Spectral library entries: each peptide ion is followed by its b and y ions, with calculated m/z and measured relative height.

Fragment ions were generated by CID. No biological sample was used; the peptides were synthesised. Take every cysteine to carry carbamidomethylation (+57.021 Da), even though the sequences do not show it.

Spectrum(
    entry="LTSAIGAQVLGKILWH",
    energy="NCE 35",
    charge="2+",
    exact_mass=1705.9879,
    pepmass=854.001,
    MZ=[1551.926,1492.863,1405.831,1365.846,1334.794,1252.762,1221.710,1164.689,1139.678,1093.652,1011.583,965.593,954.562,866.525,841.478,797.459,776.466,753.441,742.409,703.419,696.419,683.427,667.901,626.885,614.351,611.359,570.343,568.324,547.329,543.314,486.292,483.300,455.240,373.208,342.156,302.171],
    abundance=[84,2,2,86,14,53,97,24,18,23,9,40,24,48,20,14,18,100,14,16,23,7,12,7,7,21,6,25,2,4,11,8,26,12,51,1],
    annotation=["b15","y14","y13","b14","y12","b13","y11","y10","b12","y9","b11","y8","b10","y7","b9","y15^2","b15^2","y6","b8","y13^2","y5","b14^2","y12^2","b13^2","b7","y11^2","b12^2","y4","y9^2","b6","b5","y8^2","y3","b4","y2","b3"]
)

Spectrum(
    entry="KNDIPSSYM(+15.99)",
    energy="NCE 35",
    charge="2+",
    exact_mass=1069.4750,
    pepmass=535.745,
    MZ=[942.387,905.436,828.344,742.373,713.317,655.341,600.233,568.309,503.181,471.256,453.222,416.149,358.172,329.117,328.174,243.145,236.132,166.053],
    abundance=[1,9,1,4,1,2,100,2,3,85,6,2,1,4,1,1,1,3],
    annotation=["y8","b8","y7","b7","y6","b6","y5","b5","y4","b4","b8^2","y3","b3","y2","b6^2","b2","b4^2","y1"]
)

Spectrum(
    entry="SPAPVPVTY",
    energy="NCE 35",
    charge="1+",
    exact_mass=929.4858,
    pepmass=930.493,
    MZ=[843.461,749.419,746.408,675.371,648.372,578.318,549.303,479.250,452.250,382.197,353.182,283.129],
    abundance=[3,29,29,75,47,3,2,100,52,1,3,9],
    annotation=["y8","b8","y7","y6","b7","y5","b6","y4","b5","y3","b4","y2"]
)

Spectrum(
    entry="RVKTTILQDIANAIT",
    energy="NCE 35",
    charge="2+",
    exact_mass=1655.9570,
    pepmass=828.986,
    MZ=[1537.906,1500.863,1424.822,1401.795,1353.785,1273.700,1239.742,1172.652,1168.705,1071.604,1055.621,958.520,940.594,845.436,812.535,769.457,750.935,717.378,712.915,701.401,699.451,677.396,620.375,602.351,586.367,584.856,528.314,489.267,485.319,418.230,406.771,384.272,304.187,256.177,233.150],
    abundance=[1,1,3,1,2,1,12,1,17,1,29,3,18,1,10,98,1,1,100,1,21,19,10,4,2,4,5,1,5,1,1,2,1,1,1],
    annotation=["b14","y14","b13","y13","b12","y12","b11","y11","b10","y10","b9","y9","b8","y8","b7","b14^2","y14^2","y7","b13^2","y13^2","b6","b12^2","b11^2","y6","b5","b10^2","b9^2","y5","b4","y4","b7^2","b3","y3","b2","y2"]
)

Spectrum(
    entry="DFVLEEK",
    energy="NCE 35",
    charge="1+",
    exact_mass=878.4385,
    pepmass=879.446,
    MZ=[764.419,733.340,617.350,604.298,518.282,475.255,405.198,362.171,276.155,263.103],
    abundance=[38,13,28,53,82,50,31,100,47,48],
    annotation=["y6","b6","y5","b5","y4","b4","y3","b3","y2","b2"]
)

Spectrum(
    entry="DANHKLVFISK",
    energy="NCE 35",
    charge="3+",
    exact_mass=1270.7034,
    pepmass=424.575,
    MZ=[925.489,834.545,778.421,706.450,679.352,593.366,578.846,566.268,563.306,543.327,519.790,494.297,486.305,463.248,438.173,417.776,389.714,353.729,347.229,340.180,301.114,297.186,283.638,247.652,234.145,187.071,174.118,147.113],
    abundance=[2,3,4,13,13,50,9,20,14,85,16,100,38,14,6,11,71,6,24,30,2,9,4,11,15,11,1,6],
    annotation=["b8","y7","b7","y6","b6","y5","y10^2","b5","b10^2","y9^2","b9^2","y4","y8^2","b8^2","b4","y7^2","b7^2","y6^2","y3","b6^2","b3","y5^2","b5^2","y4^2","y2","b2","y3^2","y1"]
)

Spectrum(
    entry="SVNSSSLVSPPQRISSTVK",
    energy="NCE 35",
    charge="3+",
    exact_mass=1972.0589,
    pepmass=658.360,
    MZ=[1411.827,1055.537,958.484,943.521,913.984,893.987,864.450,861.431,836.965,813.926,793.449,790.478,774.399,770.410,749.933,726.894,706.417,675.331,670.352,649.875,600.341,562.247,556.825,521.293,508.298,475.215,434.261,395.743,388.183,347.229,301.151,261.150,246.181,217.634,187.108],
    abundance=[1,1,1,1,1,100,1,10,16,1,17,1,4,1,26,1,11,2,1,25,32,1,44,1,1,2,1,1,2,1,2,1,1,1,1],
    annotation=["y13","b11","b10","y18^2","b18^2","y17^2","b17^2","b9","y16^2","b16^2","y15^2","y7","b8","b15^2","y14^2","b14^2","y13^2","b7","b13^2","y12^2","y11^2","b6","y10^2","y5","y9^2","b5","y4","y7^2","b4","y3","b3","y5^2","y2","y4^2","b2"]
)